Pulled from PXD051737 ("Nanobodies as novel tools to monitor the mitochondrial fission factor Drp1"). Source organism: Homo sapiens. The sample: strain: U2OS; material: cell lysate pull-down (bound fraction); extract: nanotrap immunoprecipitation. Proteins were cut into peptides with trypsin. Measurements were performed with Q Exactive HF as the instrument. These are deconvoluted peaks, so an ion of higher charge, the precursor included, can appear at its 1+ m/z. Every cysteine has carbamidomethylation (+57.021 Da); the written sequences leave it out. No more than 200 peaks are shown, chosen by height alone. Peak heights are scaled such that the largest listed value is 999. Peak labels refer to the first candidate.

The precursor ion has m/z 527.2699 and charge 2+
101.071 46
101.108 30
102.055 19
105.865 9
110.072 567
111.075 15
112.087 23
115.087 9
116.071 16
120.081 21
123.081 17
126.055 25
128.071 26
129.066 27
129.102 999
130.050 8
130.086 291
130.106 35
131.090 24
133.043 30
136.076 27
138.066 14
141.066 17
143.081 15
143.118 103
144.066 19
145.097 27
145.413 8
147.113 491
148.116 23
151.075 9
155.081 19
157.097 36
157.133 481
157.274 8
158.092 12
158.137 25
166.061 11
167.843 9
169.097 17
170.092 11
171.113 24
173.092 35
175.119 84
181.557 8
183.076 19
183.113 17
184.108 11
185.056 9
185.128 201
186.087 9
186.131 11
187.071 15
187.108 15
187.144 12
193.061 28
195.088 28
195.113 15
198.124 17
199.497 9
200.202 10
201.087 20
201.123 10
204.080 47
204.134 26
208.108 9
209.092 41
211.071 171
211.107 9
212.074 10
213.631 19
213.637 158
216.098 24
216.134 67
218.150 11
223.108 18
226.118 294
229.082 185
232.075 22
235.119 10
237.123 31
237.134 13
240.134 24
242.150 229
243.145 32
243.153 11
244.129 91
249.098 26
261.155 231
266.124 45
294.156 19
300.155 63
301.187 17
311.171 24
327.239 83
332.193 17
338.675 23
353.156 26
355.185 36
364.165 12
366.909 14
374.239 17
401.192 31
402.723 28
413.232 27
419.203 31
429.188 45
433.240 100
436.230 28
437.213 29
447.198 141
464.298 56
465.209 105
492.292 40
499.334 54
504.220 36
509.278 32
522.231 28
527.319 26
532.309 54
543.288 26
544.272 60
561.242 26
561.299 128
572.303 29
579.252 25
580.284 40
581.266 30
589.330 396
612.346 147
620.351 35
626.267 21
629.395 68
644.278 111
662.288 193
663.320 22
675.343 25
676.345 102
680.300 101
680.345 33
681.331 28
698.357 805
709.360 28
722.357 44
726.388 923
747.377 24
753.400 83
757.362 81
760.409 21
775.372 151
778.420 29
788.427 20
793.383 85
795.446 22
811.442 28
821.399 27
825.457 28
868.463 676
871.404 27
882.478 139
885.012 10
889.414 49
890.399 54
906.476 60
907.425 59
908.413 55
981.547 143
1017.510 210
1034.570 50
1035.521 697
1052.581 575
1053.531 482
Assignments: 101.108 -> Imm-K | 102.055 -> Imm-E | 110.072 -> Imm-H | 111.075 -> Imm-H+i | 129.102 -> y1-18 | 130.086 -> y1-17 | 130.106 -> y1-18+i | 131.090 -> y1-17+i | 144.066 -> a1 | 147.113 -> y1 | 148.116 -> y1+i | 201.087 -> a2 | 211.071 -> b2-18 | 212.074 -> b2-18+i | 216.098 -> int GGT | 229.082 -> b2 | 243.145 -> y2-18 | 244.129 -> y2-17 | 261.155 -> y2 | 294.156 -> int GVH | 300.155 -> a3 | 353.156 -> int HGGT | 355.185 -> y7-17^2 | 374.239 -> y3 | 413.232 -> y8^2 | 437.213 -> a4 | 447.198 -> b4-18 | 465.209 -> b4 | 504.220 -> b5-18 | 522.231 -> b5 | 532.309 -> y5 | 561.242 -> b6-18 | 572.303 -> y6-17 | 579.252 -> b6 | 589.330 -> y6 | 662.288 -> b7-18 | 680.300 -> b7 | 709.360 -> y7-17 | 726.388 -> y7 | 775.372 -> b8-18 | 793.383 -> b8 | 825.457 -> y8 | 882.478 -> y9 | 889.414 -> b9-18 | 890.399 -> b9-17 | 907.425 -> b9 | 1053.531 -> prec
Sequence: [Acetyl]-EGVHGGTLNK
Estimated confidence: favoured
Neutral mass: 1052.525 Da